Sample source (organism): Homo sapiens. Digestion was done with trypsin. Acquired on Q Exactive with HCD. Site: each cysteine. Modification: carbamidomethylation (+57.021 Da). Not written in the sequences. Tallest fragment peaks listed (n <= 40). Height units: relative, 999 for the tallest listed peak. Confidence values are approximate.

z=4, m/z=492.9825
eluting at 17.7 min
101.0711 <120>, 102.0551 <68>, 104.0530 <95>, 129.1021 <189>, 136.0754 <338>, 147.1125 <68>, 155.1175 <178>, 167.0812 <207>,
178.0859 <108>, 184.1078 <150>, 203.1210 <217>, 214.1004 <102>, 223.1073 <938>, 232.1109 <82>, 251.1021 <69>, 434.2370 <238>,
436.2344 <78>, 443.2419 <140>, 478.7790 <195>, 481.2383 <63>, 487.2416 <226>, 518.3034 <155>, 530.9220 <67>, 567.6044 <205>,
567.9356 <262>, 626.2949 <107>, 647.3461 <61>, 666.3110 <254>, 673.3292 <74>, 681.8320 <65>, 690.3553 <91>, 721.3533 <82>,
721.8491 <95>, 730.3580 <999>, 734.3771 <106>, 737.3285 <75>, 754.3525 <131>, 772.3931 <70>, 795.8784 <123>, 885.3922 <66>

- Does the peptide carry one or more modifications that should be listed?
  No, there is none to report.

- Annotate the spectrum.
  147.1125 y1 +K, 518.3034 y4 +SQR, 647.3461 y5 +E, 734.3771 y6 +S, 681.8320 y11++, 730.3580 y12++ +P, 487.2416 y12+++, 795.8784 y13++ +M, 530.9220 y13+++, 251.1021 b2 +SY, 129.1021 y1-H2O, 721.3533 y12-H2O++, 721.8491 y12-NH3++, 223.1073 a2, 101.0711 immonium Q, 102.0551 immonium E, 104.0530 immonium M, 136.0754 immonium Y

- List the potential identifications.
  SYQMPVRDEESESQRK
Match probability: 99%
Not ruled out: none in contention

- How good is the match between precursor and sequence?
  The calculated m/z equals 492.9825; accordingly, the error equals +0.1 ppm.

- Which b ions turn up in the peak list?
  b2.

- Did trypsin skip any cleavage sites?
  missed=2; after R7 and R15.

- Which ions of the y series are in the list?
  y1, y4, y5, y6, y11, y12 and y13.